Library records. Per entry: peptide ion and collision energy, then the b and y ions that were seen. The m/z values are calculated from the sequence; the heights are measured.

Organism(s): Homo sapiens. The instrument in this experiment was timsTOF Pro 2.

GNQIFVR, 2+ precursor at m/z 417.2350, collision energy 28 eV
274.187;0.644 y2
300.130;0.190 b3
413.214;0.483 b4
421.256;1.000 y3
534.340;0.742 y4
560.283;0.293 b5
662.398;0.424 y5

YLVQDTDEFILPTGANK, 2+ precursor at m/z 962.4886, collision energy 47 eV
277.155;0.301 b2
376.223;0.398 b3
389.214;0.118 y4
490.262;0.168 y5
504.282;0.308 b4
587.315;1.000 y6
619.309;0.276 b5
700.399;0.566 y7
720.356;0.416 b6
813.483;0.344 y8
835.383;0.079 b7
960.551;0.165 y9
964.426;0.287 b8
1089.594;0.143 y10
1111.494;0.125 b9
1204.621;0.140 y11
1224.578;0.244 b10
1305.668;0.211 y12
1337.662;0.176 b11
1420.695;0.240 y13
1548.754;0.154 y14

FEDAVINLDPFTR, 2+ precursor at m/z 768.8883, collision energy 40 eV
277.118;0.741 b2
392.145;0.832 b3
520.288;0.455 y4
562.251;0.350 b5
635.315;0.461 y5
748.399;0.434 y6
862.442;1.000 y7
975.526;0.448 y8
1074.594;0.217 y9
1145.631;0.594 y10
1260.658;0.476 y11

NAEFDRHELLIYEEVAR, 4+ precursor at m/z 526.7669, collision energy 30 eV
246.156;0.206 y2
345.224;0.175 y3
462.198;0.231 b4
474.267;0.594 y4
500.218;0.461 b8++
556.760;0.409 b9++
603.310;0.479 y5
613.302;1.000 b10++
669.844;0.490 b11++
733.326;0.210 b6
751.375;0.304 b12++
764.418;0.224 y12++
766.373;0.182 y6
870.385;0.101 b7
879.457;0.164 y7
880.418;0.178 b14++
992.541;0.161 y8
999.428;0.091 b8
1112.512;0.143 b9
1225.596;0.164 b10
1234.668;0.262 y10
1338.680;0.129 b11

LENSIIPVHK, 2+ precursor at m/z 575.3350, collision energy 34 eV
284.172;0.093 y2
444.209;0.392 b4
480.293;0.794 y4
557.293;1.000 b5
593.377;0.784 y5
706.461;0.742 y6
767.430;0.485 b7
793.493;0.608 y7
907.536;0.103 y8
1003.557;0.639 b9
1036.579;0.093 y9

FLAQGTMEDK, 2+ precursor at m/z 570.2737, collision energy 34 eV
261.160;0.495 b2
332.197;0.812 b3
391.182;0.644 y3
522.223;0.762 y4
618.325;0.257 b6
680.292;0.396 y6
808.351;0.248 y7
879.388;1.000 y8
992.472;0.555 y9

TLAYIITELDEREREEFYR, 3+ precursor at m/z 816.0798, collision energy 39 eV
286.176;0.531 b3
449.239;0.800 b4
485.251;0.463 y3
562.324;0.320 b5
657.315;0.760 y9++
675.408;0.211 b6
776.455;0.194 b7
835.892;0.189 y12++
886.416;1.000 y13++
905.498;0.320 b8
942.958;0.486 y14++
981.494;0.406 b16++
999.500;0.480 y15++
1081.032;0.360 y16++
1116.550;0.292 y17++
1136.560;0.531 b18++
1173.092;0.594 y18++
1547.795;0.057 b13

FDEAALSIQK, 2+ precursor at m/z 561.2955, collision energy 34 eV
263.103;0.371 b2
275.171;0.347 y2
388.255;0.633 y3
392.145;0.266 b3
463.182;0.230 b4
475.287;0.673 y4
534.219;0.153 b5
588.372;0.040 y5
659.409;0.391 y6
730.446;0.561 y7
734.336;0.258 b7
859.488;1.000 y8
974.515;0.528 y9

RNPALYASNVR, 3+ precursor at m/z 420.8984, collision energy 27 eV
271.151;0.452 b2
388.230;0.532 y3
439.241;1.000 b4
475.262;0.393 y4
546.299;0.489 y5
552.325;0.968 b5
709.363;0.323 y6
715.389;0.333 b6
786.426;0.452 b7
822.447;0.151 y7
873.458;0.258 b8

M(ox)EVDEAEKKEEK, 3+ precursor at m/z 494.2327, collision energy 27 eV
495.759;0.712 y8++
533.293;1.000 y4
553.272;0.712 y9++
602.806;0.656 y10++
667.328;0.752 y11++
667.793;0.688 b11++
820.303;0.344 b7

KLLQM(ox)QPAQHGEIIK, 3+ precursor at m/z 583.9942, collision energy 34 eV
355.270;0.732 b3
483.329;0.954 b4
624.830;0.546 b11++
630.364;0.523 b5
634.327;1.000 y11++
689.351;0.954 b12++
696.404;0.128 y6
754.898;0.896 y13++
992.552;0.570 y9
1267.646;0.616 y11